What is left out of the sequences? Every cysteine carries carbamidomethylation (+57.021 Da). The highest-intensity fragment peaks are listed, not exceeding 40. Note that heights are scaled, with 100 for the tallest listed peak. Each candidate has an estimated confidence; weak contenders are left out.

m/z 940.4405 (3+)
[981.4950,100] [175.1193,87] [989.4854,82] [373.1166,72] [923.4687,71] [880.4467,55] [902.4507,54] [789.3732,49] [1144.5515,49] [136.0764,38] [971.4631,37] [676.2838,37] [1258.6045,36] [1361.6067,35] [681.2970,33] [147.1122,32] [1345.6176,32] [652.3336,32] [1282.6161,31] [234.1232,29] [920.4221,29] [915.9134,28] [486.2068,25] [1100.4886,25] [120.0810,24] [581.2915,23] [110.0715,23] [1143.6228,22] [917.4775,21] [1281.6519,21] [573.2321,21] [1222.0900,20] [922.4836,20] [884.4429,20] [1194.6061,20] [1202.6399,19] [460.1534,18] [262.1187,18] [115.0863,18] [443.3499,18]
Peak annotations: immonium H at 110.07, immonium F at 120.08, immonium Y at 136.08, y1 at 147.11, a2 at 234.12, b2 at 262.12, internal PCD at 373.12, internal PCDLS at 573.23, y5 at 581.29, y6 at 652.33, b5 at 676.28, b11^2 at 681.30, b6 at 789.37, y8 at 880.45, b7-H2O at 884.44, b7 at 902.45, y16^2 at 915.91, b8-H2O at 971.46, y9 at 981.50, b8 at 989.49, y10 at 1144.55, y11-CH4SO at 1194.61, y11 at 1258.60, y12 at 1345.62, b11 at 1361.61
Likeliest peptide: NFNYHILSPCDLSNYTDLAM(+15.99)STVK
Posterior probability: 0.99
Modified residues: oxidation on M20 | Formula: C123H187N31O41S2 | Precursor error: +1.9 ppm | Matched intensity: 69% | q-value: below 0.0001 | Protein: Cleavage and polyadenylation specificity factor subunit 3 (CPSF3, Q9UKF6) | Position in protein: 489-512 | Observed mass: 2818.300 Da | Order taken from the database: N1-F2, N3-H5, P9-D11, D17-L18, M20-V23

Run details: Source species: Homo sapiens. Conditions of this sample: material: cell lysate affinity pull-down. Protein cleavage by trypsin. The measurements used Q Exactive Plus as the mass spectrometer and HCD for fragmentation.